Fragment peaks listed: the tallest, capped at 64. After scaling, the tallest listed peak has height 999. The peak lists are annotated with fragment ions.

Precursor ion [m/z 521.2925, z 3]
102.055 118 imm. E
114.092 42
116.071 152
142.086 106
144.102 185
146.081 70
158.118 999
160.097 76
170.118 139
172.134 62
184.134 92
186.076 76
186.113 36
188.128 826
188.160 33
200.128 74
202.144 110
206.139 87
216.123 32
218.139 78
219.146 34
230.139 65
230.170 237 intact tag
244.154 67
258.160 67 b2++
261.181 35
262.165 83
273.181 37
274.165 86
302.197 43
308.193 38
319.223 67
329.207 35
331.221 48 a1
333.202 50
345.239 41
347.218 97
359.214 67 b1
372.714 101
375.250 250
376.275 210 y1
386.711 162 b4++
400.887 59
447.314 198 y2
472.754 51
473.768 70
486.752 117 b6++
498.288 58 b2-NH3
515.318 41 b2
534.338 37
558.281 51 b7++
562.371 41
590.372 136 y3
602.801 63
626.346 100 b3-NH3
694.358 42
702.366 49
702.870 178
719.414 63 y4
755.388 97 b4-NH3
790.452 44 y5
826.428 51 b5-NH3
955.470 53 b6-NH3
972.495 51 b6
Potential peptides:
  [TMT6plex]-ERQEAEE[Methyl]AK[TMT6plex] (prob. 0.90)
Chemical formula: C60[13C]8H114N16[15N]2O23 | Monoisotopic mass: 1560.8513 Da | Precursor error: +2.8 ppm | Matched intensity: 28% | Bond coverage: 7 of 8 | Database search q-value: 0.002 | Neutral mass: 1560.856 Da | Residues whose order the peaks leave open: Q3-E4

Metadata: Sample origin: Mus musculus. Recorded for this sample: strain: C57BL/6 background; material: tibialis anterior muscle; health: mixed: healthy and Duchenne muscular dystrophy models; time: 16 weeks of age; multiplexed genotypes: wild type, mdx, mdx52 (3 mice each); fraction: IEF fraction 64. Peptides were generated by digestion with trypsin. Spectra from Q Exactive, fragmentation method HCD.